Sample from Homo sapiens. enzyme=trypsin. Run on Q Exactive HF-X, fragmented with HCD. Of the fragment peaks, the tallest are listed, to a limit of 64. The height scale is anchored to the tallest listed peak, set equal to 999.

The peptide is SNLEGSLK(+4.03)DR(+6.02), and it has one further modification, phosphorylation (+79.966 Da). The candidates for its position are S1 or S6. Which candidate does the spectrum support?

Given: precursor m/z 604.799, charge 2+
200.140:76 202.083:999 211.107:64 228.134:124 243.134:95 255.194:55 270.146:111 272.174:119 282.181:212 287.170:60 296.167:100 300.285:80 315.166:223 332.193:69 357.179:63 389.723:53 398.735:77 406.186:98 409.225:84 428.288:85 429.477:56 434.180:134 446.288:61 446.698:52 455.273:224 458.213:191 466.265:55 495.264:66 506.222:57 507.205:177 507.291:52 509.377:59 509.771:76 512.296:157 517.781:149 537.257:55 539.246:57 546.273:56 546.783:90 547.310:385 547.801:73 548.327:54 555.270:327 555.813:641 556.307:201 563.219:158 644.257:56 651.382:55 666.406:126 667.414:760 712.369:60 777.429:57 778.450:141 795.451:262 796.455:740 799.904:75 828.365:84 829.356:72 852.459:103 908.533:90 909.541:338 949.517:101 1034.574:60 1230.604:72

What is seen for b2 at 202.083 and b3 at 315.166 fits S6 and does not fit S1. With the modification at S6, the peptide reads SNLEGS(+79.97)LK(+4.03)DR(+6.02).

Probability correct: 0.99
Assignments: 200.140 -> internal NL-CO | 202.083 -> b2 | 228.134 -> internal NL | 243.134 -> internal LE | 287.170 -> a3 | 296.167 -> y2 | 315.166 -> b3 | 357.179 -> internal NLE | 398.735 -> y7-H3PO4++ | 428.288 -> y3 | 455.273 -> y8-H3PO4++ | 495.264 -> y8-H2O++ | 506.222 -> b9-NH3++ | 512.296 -> y9-H3PO4++ | 555.813 -> parent-H3PO4++ | 667.414 -> y6-H3PO4 | 796.455 -> y7-H3PO4 | 909.541 -> y8-H3PO4